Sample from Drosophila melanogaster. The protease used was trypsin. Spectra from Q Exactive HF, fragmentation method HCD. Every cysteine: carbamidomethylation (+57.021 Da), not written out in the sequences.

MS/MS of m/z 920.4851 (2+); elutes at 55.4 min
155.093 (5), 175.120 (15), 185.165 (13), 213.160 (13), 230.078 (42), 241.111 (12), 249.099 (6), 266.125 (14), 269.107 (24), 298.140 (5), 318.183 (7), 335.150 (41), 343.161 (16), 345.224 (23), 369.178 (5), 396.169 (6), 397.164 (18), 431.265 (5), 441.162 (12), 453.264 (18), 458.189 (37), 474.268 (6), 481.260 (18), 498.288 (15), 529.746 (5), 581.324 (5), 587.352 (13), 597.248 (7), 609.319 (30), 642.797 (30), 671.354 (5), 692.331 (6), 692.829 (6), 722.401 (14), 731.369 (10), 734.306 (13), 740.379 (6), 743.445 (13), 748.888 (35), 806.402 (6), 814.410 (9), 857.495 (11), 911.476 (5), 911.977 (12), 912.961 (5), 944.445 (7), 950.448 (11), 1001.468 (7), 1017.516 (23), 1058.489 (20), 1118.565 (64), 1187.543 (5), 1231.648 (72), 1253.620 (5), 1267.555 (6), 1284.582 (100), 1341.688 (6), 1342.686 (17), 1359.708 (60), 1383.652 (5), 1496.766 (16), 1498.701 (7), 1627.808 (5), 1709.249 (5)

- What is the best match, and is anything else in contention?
  LVMHQLTCNGVLEGIR [firm, 99%]

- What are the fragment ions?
  175.120 (y1) | 185.165 (a2) | 213.160 (b2) | 241.111 (int(MH-CO)) | 266.125 (int(HQ)) | 269.107 (int(MH)) | 345.224 (y3) | 397.164 (int(MHQ)) | 453.264 (a4) | 474.268 (y4) | 481.260 (b4) | 581.324 (a5) | 587.352 (y5) | 609.319 (b5) | 671.354 (y12-H2O^2+) | 722.401 (b6) | 740.379 (y13-NH3^2+) | 743.445 (y7) | 748.888 (y13^2+) | 814.410 (y14^2+) | 911.476 (precursor-H2O^2+) | 911.977 (precursor-NH3^2+) | 1017.516 (y9) | 1118.565 (y10) | 1231.648 (y11) | 1253.620 (b11) | 1341.688 (y12-H2O) | 1342.686 (y12-NH3) | 1359.708 (y12) | 1496.766 (y13) | 1627.808 (y14)

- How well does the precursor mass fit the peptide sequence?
  +3.3 ppm, based on a calculated m/z of 920.4820.

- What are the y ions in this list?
  y1, y3, y4, y5, y7, y9, y10, y11, y12, y13 and y14.